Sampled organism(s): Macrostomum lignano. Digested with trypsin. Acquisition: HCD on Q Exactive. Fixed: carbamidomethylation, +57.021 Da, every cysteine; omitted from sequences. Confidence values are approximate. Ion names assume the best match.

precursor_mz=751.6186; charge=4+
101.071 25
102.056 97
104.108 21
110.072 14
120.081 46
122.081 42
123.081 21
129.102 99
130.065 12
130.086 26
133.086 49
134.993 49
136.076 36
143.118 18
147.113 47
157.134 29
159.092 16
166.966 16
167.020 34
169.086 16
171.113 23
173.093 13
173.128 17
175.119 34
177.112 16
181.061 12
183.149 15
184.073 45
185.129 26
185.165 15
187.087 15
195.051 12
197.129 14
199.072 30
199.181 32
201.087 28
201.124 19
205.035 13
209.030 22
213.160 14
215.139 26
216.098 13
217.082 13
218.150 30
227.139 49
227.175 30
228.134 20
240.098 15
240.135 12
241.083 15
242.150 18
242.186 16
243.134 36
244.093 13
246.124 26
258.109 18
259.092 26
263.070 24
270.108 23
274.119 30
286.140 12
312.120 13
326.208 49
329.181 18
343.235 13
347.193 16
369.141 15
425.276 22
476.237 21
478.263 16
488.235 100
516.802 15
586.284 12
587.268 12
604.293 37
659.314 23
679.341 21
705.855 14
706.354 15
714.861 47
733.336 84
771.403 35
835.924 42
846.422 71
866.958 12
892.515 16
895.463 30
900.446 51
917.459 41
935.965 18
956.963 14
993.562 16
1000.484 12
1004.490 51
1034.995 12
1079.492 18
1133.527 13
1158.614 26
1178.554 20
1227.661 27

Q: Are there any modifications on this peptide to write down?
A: No, none.

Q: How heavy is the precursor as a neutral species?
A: By the relation M = (m/z − 1.00728) × 4, M is 3002.445 Da.

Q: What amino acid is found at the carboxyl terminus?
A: K (lysine).

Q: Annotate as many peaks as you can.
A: y1 +K (147.113) | y2 +A (218.150) | y3 +E (347.193) | y4 +E (476.237) | y5 +Q (604.293) | y6 +E (733.336) | y7 +L (846.422) | y8 +A (917.459) | y9 +S (1004.490) | y10 +E (1133.527) | b5 (659.314) | b11++ (679.341) | b12++ +A (714.861) | b13++ +L (771.403) | b14++ +E (835.924) | b15++ +E (900.446) | b16++ +A (935.965) | b17++ +E (1000.484) | y1-H2O (129.102) | y1-NH3 (130.086) | y2-NH3 (201.124) | y3-H2O (329.181) | y5-H2O (586.284) | y5-NH3 (587.268) | b12-H2O++ (705.855) | b12-NH3++ (706.354) | b18-H2O++ (1034.995) | Imm-Q (101.071) | Imm-E (102.056)

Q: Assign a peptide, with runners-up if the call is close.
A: RLEMEKEELQAALEEAESALEQEEAK
Confidence: confident, 99%
Not ruled out: -